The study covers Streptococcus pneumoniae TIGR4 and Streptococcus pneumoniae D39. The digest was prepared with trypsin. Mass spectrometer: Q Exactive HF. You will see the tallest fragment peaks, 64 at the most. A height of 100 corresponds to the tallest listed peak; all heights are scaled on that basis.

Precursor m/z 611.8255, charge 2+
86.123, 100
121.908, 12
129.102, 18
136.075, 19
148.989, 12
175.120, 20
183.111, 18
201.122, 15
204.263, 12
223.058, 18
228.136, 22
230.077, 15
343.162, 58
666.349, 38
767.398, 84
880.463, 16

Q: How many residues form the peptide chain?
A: 10 residues in total.

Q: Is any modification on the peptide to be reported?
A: No, none.

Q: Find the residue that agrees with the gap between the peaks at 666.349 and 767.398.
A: The observed gap, 101.049, agrees with the residue mass of threonine (T), 101.048.

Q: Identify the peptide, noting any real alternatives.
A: LNDITSYIQR, probability 0.99

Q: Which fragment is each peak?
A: 767.398 -> y6; 343.162 -> b3; 666.349 -> y5; 228.136 -> b2; 175.120 -> y1; 136.075 -> immonium Y; 230.077 -> internal-ND

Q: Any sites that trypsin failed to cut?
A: No missed cleavages.

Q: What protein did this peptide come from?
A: Type I restriction-modification system, S subunit (hsdS, A0A0H2ZM63, Streptococcus pneumoniae), residues 352 to 361.

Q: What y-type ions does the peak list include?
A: y1, y5 and y6.

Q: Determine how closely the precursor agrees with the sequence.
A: With a calculated m/z of 611.8250, the error comes to +0.9 ppm.